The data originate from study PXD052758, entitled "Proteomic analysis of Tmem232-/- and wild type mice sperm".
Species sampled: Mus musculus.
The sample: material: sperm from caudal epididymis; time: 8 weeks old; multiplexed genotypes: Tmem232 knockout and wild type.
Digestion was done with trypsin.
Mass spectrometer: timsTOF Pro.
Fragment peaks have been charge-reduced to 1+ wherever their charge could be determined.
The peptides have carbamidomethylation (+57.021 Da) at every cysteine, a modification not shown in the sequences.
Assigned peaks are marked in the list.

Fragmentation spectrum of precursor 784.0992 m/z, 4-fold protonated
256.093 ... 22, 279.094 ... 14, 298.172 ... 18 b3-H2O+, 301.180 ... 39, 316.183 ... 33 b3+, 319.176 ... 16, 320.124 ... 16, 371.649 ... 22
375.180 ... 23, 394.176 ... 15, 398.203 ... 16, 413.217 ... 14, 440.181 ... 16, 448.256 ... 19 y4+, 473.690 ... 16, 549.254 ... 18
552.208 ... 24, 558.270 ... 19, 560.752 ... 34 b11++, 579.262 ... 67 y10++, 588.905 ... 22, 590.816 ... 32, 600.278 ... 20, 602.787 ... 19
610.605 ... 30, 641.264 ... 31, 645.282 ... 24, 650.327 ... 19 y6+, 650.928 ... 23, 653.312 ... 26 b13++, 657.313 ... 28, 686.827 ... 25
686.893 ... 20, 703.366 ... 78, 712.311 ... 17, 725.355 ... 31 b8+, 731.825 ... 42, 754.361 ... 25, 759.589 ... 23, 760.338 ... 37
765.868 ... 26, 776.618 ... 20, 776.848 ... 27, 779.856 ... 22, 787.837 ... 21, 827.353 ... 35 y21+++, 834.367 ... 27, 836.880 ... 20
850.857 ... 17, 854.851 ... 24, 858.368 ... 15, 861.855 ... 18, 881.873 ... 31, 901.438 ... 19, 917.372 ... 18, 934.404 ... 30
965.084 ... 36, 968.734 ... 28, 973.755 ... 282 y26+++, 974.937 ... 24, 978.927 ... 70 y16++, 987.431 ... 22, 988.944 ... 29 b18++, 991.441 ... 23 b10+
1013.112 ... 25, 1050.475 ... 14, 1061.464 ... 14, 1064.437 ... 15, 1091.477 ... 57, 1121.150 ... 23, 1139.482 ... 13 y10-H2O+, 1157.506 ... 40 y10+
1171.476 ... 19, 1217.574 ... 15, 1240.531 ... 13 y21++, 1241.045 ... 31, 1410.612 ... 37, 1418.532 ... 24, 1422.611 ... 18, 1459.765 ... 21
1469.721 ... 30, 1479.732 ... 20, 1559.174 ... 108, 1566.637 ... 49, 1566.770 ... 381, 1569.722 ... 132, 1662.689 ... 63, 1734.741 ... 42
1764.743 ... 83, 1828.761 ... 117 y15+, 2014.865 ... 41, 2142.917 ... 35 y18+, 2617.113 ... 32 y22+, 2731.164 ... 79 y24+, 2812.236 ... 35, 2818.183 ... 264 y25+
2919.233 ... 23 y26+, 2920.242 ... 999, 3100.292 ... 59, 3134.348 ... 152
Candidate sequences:
1) TLTSGGHAEHEGKPYCNHPCYSAMFGPK | strong
Modifications: only the fixed ones; Formula: C135H197N39O42S3; Precursor error: +1.2 ppm; Intensity explained: 26%; Bond coverage: 13 of 27; Neutral mass: 3132.368 Da; Order taken from the database: T1-L2, E9-H10, P14-H18, P19-S22, A23-M24, F25-K28